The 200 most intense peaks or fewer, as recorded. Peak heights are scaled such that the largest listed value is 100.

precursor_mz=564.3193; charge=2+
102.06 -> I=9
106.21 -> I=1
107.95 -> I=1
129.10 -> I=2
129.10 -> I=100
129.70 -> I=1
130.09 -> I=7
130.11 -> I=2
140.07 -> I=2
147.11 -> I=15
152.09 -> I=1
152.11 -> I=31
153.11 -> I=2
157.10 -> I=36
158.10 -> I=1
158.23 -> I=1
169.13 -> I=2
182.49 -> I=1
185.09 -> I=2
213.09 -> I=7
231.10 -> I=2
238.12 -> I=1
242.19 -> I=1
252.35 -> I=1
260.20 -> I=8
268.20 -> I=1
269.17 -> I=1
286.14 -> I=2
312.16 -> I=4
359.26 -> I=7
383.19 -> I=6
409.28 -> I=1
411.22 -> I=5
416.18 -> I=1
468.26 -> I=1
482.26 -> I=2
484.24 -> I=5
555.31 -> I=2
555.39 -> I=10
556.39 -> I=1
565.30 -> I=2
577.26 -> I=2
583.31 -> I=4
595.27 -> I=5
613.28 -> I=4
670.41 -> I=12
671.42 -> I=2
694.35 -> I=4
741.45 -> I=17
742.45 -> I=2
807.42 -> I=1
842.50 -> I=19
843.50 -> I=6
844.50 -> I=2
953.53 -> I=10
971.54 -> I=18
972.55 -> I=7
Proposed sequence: GVETADK[+68.0262]VLK
Probability correct: 0.99
Competing matches: n/a
Backbone bonds with an ion: 8 of 9
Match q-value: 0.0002
Protein's organism: Escherichia coli
Observed mass: 1126.624 Da
Residues whose order the peaks leave open: G1-V2
Assigned peaks: imm(E) = 102.06; a2 = 129.10; y1-NH3 = 130.09; a2 13C = 130.11; y1 = 147.11; b2 = 157.10; b2 13C = 158.10; internal-ET-H2O = 213.09; internal-ET = 231.10; y2-H2O = 242.19; y2 = 260.20; b3 = 286.14; internal-DK[+68.0262] = 312.16; y3 = 359.26; internal-ADK[+68.0262] = 383.19; internal-K[+68.0262]VL = 409.28; internal-DK[+68.0262]V = 411.22; b9-H2O²⁺ = 482.26; internal-TADK[+68.0262] = 484.24; p-H2O²⁺ = 555.31; y4 = 555.39; y4 13C = 556.39; y5 = 670.41; y5 13C = 671.42; y6 = 741.45; y6 13C = 742.45; y7 = 842.50; y7 13C = 843.50; y7 13C2 = 844.50; y8-H2O = 953.53; y8 = 971.54; y8 13C = 972.55

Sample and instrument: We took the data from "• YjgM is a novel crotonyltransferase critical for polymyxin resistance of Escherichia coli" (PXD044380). In terms of species, the sample is from Escherichia coli. Experimental condition: material: whole-cell protein; genotype: wild type; extract: crotonyl-lysine peptide enrichment. Digest: trypsin. The spectra come from Q Exactive, and fragmentation was by HCD.